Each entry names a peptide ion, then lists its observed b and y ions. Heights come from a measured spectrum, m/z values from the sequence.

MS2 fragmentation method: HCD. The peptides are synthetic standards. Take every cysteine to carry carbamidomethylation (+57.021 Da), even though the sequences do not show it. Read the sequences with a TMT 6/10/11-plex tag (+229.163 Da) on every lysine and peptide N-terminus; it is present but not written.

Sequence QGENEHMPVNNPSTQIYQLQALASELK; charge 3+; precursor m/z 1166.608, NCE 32
358.229	7	b1
376.276	46	y1
462.722	31	b6++
489.360	30	y2
528.242	20	b7++
544.293	7	b3
576.769	7	b8++
618.402	14	y3
626.303	10	b9++
683.325	11	b10++
705.434	66	y4
740.346	48	b11++
776.472	74	y5
787.378	23	b5
788.872	11	b12++
832.388	7	b13++
882.912	9	b14++
889.556	53	y6
924.437	61	b6
946.942	67	b15++
960.593	59	y7
1003.484	45	b16++
1010.070	7	y16++
1055.478	100	b7
1085.015	25	b17++
1088.651	49	y8
1149.045	32	b18++
1201.735	29	y9
1205.587	16	b19++
1251.599	10	b9
1269.616	11	b20++
1305.134	12	b21++
1329.794	19	y10
1365.642	10	b10
1479.685	20	b11
1492.857	25	y11

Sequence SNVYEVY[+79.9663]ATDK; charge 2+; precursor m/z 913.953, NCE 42
317.202	44	b1
376.276	100	y1
431.245	97	b2
491.303	16	y2
530.314	53	b3
592.350	14	y3
663.387	12	y4
693.377	25	b4
822.419	40	b5
906.417	5	y5
921.488	12	b6
1005.486	2	y6
1164.518	2	b7

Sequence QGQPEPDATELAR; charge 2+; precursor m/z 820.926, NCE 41
175.119	60	y1
246.156	10	y2
358.229	54	b1
359.240	34	y3
415.250	47	b2
488.283	7	y4
543.309	91	b3
589.330	6	y5
640.362	4	b4
660.367	100	y6
769.404	43	b5
775.394	4	y7
872.447	41	y8
981.484	13	b7
1001.490	2	y9
1052.521	4	b8
1098.543	28	y10
1153.569	2	b9
1282.611	4	b10
1283.623	12	y12
1395.695	1	b11

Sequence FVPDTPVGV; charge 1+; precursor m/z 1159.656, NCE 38
274.176	2	y3
371.229	11	y4
377.239	100	b1
472.277	2	y5
476.307	47	b2
684.356	1	y7
688.387	26	b4
789.434	4	b5

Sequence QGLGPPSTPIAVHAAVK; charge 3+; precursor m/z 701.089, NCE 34
358.229	10	b1
376.276	43	y1
377.742	72	y5++
415.250	6	b2
427.276	10	y6++
462.795	12	y7++
475.344	35	y2
528.334	23	b3
546.381	80	y3
567.863	22	y9++
585.356	49	b4
617.418	100	y4
682.409	6	b5
710.430	1	y12++
742.925	22	b13++
754.477	58	y5
758.956	9	y13++
778.443	16	b14++
779.461	4	b6
787.467	4	y14++
813.962	7	b15++
853.546	12	y6
863.496	3	b16++
866.493	9	b7
872.520	1	y16++
924.583	10	y7
967.541	35	b8
1037.667	3	y8
1134.720	6	y9
1177.678	6	b10
1248.715	10	b11
1347.783	13	b12

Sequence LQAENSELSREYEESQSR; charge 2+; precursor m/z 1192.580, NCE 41
175.119	56	y1
262.151	22	y2
343.254	100	b1
471.313	98	b2
477.242	72	y4
542.350	33	b3
606.284	49	y5
671.393	47	b4
785.435	49	b5
857.387	16	y14++
872.468	31	b6
898.390	37	y7
957.427	13	y16++
1001.510	64	b7
1027.433	22	y8
1201.626	17	b9